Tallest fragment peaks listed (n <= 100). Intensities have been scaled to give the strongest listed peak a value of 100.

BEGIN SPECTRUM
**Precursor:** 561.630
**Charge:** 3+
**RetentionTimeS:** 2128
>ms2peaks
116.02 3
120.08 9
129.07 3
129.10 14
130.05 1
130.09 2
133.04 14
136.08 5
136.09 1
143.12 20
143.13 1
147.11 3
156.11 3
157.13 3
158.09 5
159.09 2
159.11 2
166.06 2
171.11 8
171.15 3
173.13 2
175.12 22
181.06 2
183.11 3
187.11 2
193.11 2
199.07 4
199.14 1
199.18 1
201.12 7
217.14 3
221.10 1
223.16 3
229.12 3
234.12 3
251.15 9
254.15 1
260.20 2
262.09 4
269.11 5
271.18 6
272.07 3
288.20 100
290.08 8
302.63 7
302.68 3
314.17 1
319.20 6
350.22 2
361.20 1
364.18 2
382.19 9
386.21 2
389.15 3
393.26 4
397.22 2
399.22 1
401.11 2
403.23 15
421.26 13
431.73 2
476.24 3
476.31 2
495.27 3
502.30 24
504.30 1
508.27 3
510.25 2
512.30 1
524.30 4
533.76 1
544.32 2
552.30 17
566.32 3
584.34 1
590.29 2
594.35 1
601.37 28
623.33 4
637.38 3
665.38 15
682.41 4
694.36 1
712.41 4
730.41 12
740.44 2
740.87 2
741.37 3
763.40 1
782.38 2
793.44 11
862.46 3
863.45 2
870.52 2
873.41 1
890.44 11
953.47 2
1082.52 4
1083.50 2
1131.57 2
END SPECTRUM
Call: AVLHMLQC(cam)EVVDLR (almost certain)
Bonds covered: 11 of 13 | Protein match: glutathione transferase (EMGST1, Q27653) | Stretches of unproven order: A1-V2, L3-H4
Marked peaks: 288.20 -> y2+, 601.37 -> y5+, 502.30 -> y4+, 175.12 -> y1+, 143.12 -> a2+, 552.30 -> b5+, 665.38 -> b6+, 403.23 -> y3+, 133.04 -> imm(C(cam)), 421.26 -> b4+, 730.41 -> y6+, 890.44 -> y7+, 793.44 -> b7+, 382.19 -> int. LHM, 251.15 -> int. LH, 171.11 -> b2+, 290.08 -> int. C(cam)E, 201.12 -> int. EV-CO, 271.18 -> y2-NH3+, 158.09 -> y1-NH3+, 269.11 -> int. HM, 1082.52 -> b9+, 393.26 -> a4+, 262.09 -> int. C(cam)E-CO, 223.16 -> int. LH-CO, 389.15 -> int. C(cam)EV, 171.15 -> int. VV-CO, 495.27 -> int. LHML, 272.07 -> int. C(cam)E-H2O, 229.12 -> int. EV, 953.47 -> b8+, 386.21 -> y3-NH3+, 510.25 -> int. HMLQ, 350.22 -> int. VLH, 397.22 -> b7++, 1131.57 -> y9+, 584.34 -> y5-NH3+, 314.17 -> int. VVD, 199.14 -> int. VV, 873.41 -> y7-NH3+

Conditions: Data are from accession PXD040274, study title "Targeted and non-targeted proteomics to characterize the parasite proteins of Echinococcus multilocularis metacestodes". Biological source: Echinococcus multilocularis. Vesicle tissue lysed in 8 M urea, reduced, alkylated, short SDS-PAGE, lane cut into five slices, in-gel trypsin digestion; nanoLC C18 40-min gradient on Q Exactive, data-dependent top-10 label-free acquisition. The sample: material: metacestode vesicle tissue; method: nanoLC C18, Q Exactive, data-dependent label-free. Peptides were produced with trypsin as the protease. The data were collected using HCD fragmentation.